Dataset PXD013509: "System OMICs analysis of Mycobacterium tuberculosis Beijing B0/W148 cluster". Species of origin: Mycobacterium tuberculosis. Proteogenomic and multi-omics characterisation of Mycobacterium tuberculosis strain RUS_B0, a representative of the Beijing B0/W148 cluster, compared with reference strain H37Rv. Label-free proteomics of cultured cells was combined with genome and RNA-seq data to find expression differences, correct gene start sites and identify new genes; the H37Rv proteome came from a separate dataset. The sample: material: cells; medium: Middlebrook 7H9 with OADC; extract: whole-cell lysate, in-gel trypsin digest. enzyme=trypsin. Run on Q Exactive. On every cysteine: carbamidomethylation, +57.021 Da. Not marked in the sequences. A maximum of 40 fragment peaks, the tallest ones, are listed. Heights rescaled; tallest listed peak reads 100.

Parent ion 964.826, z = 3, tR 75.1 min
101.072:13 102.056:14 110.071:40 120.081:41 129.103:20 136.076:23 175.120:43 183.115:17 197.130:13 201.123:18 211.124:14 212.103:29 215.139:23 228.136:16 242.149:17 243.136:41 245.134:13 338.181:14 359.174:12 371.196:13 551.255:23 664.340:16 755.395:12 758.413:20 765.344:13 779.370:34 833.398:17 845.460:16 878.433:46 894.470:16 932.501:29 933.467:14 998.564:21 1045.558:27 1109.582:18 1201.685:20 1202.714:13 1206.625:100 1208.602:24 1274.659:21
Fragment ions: 101.072 [Imm-Q], 102.056 [a1], 120.081 [Imm-F], 136.076 [Imm-Y], 175.120 [y1], 215.139 [a2], 243.136 [b2], 338.181 [y2], 371.196 [int EIQ], 833.398 [b7], 894.470 [y7], 1206.625 [y11]
Sequences that fit:
1) ELISDFQPSISEIQVPGSASNLLEYR - 60%
Measured neutral mass: 2891.456 Da